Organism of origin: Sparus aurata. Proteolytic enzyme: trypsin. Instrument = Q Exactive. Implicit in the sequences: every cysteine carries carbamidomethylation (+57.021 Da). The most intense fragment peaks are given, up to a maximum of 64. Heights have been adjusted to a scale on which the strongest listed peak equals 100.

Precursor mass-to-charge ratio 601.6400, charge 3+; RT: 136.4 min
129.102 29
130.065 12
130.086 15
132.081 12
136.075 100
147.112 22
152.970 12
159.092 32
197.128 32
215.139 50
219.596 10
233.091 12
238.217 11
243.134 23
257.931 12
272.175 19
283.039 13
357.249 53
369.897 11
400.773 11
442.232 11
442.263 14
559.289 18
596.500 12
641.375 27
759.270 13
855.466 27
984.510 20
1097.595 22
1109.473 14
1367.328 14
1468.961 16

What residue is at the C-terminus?
K, lysine.

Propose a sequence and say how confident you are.
- ELYNWLEVDFHPLK (prob. 99%)

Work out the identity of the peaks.
129.102	y1-H2O
130.086	y1-NH3
136.075	immonium Y
147.112	y1
159.092	immonium W
215.139	a2
243.134	b2
357.249	y3
641.375	y5
855.466	y7
984.510	y8
1097.595	y9

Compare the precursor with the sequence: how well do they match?
With a calculated m/z of 601.6419, the error comes to -3.2 ppm.

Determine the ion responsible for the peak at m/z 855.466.
m/z 855.466 represents y7, namely the last 7 residues (VDFHPLK), charge 1+.

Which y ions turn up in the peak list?
y1, y3, y5, y7, y8 and y9.